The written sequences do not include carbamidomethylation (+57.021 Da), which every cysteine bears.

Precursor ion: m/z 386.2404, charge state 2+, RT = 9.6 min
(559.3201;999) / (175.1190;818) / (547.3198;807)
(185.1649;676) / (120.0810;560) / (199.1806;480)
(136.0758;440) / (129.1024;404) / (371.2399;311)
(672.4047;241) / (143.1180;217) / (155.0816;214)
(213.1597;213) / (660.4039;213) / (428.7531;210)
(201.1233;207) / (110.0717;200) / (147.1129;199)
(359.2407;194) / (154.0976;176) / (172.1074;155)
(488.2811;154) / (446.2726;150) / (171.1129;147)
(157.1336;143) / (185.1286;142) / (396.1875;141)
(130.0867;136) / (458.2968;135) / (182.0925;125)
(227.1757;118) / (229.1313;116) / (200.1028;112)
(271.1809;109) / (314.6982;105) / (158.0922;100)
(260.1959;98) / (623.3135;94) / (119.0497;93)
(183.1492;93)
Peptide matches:
- VLAELAR: high
Modified residues: none; Precursor mass error: +1.6 ppm; Intensity explained: 34%; Bonds covered: 5 of 6; Protein: Geranylgeranyl pyrophosphate synthase (LOC100834501, I1ICG2); Taxon: Brachypodium distachyon; Precursor neutral mass: 770.466 Da
Ion assignments: 158.0922 -> y1-NH3+, 175.1190 -> y1+, 185.1649 -> a2+, 213.1597 -> b2+, 229.1313 -> y2-NH3+, 359.2407 -> y3+, 488.2811 -> y4+, 559.3201 -> y5+, 672.4047 -> y6+

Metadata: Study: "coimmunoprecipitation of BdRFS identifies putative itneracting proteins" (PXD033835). The sample was prepared from Brachypodium distachyon. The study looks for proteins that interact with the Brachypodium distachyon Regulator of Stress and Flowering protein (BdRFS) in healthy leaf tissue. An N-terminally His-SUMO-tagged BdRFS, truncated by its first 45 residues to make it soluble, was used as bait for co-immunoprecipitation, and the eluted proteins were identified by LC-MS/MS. Sample conditions: material: leaf; health: healthy; extract: co-immunoprecipitation eluate, in-gel trypsin digest. Digestion of the proteins employed trypsin. Acquired on Q Exactive HF with HCD.